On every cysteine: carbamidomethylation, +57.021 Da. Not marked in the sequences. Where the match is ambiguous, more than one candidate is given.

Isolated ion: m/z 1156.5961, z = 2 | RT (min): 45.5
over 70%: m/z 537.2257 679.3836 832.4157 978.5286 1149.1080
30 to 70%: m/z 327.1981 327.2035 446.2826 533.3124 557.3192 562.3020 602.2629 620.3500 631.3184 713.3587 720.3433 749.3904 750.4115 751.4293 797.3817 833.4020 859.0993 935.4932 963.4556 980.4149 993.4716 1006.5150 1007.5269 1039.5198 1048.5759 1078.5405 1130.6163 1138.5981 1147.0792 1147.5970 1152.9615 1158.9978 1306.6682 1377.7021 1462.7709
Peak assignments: y6 (679.3836), y7 +A (750.4115), y9 +GQ (935.4932), y10 +I (1048.5759), y13 +SGN (1306.6682), y15 +GV (1462.7709), b3 +IVN (327.2035), b7 (749.3904), b10 +TGV (1006.5150), b14 (1377.7021), b6-NH3 (631.3184), b8-H2O (832.4157), b8-NH3 (833.4020), a10 (978.5286), parent-H2O^2 (1147.5970), b10 M+1 (1007.5269)
Leading candidate: IVNFSSTTGVSGNIGQANYAIAK
Probability correct: 0.90
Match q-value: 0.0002 | Protein match: L-rhamnose 1-dehydrogenase (NADP(+)) (NEF87_002425, A0ABY6HRK1) | Organism: Candidatus Lokiarchaeum | Measured neutral mass: 2311.178 Da | Residues the ladder does not order: I1-N3, F4-T7, G9-V10, S11-N13, G15-Q16, N18-K23

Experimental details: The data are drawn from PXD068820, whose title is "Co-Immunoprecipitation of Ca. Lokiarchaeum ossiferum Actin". The sample derives from Candidatus Lokiarchaeum ossiferum. Recorded for this sample: material: formaldehyde-crosslinked cell lysate; treatment: IgG beads (control); extract: immunoprecipitation, on-bead digest. Proteins were cut into peptides with trypsin. Run on timsTOF HT.